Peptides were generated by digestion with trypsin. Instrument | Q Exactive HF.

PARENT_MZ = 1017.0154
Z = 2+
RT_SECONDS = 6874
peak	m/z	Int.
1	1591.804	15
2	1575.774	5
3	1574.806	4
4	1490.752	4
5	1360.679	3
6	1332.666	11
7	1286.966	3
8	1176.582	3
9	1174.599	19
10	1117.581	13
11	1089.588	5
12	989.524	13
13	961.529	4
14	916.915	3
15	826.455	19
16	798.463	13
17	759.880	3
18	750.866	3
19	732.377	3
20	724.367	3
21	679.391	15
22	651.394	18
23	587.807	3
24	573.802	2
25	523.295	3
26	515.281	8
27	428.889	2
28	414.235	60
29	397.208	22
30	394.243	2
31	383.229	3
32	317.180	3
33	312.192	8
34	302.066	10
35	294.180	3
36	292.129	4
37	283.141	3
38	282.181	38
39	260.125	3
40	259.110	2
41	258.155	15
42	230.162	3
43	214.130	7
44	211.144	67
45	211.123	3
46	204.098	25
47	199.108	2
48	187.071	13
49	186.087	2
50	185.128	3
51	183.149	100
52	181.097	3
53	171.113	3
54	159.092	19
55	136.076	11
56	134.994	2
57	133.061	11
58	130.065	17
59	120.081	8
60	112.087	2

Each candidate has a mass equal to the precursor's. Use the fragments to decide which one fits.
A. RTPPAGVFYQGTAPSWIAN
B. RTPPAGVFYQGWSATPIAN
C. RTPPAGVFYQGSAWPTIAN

(B)
b and y ion matches: 11 for A, 16 for B and 14 for C.

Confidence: 99%
Peak identities: immonium R-NH3 at 112.087; immonium F at 120.081; y1 at 133.061; immonium Y at 136.076; immonium W at 159.092; TP-CO internal at 171.113; TP-H2O internal at 181.097; PI-CO internal at 183.149; IA internal at 185.128; y2-H2O at 186.087; y2-NH3 at 187.071; TP internal at 199.108; y2 at 204.098; PI internal at 211.144; a2 at 230.162; b2 at 258.155; SAT internal at 260.125; PIA internal at 282.181; YQ internal at 292.129; TPI-H2O internal at 294.180; TPI internal at 312.192; y3 at 317.180; ATPI internal at 383.229; y4-NH3 at 397.208; y4 at 414.235; y5 at 515.281; b5 at 523.295; b11^2 at 587.807; a7 at 651.394; b7 at 679.391; b13^2 at 724.367; b14-H2O^2 at 750.866; b14^2 at 759.880; a8 at 798.463; b8 at 826.455; a9 at 961.529; b9 at 989.524; a10 at 1089.588; b10 at 1117.581; b11 at 1174.599; b12 at 1360.679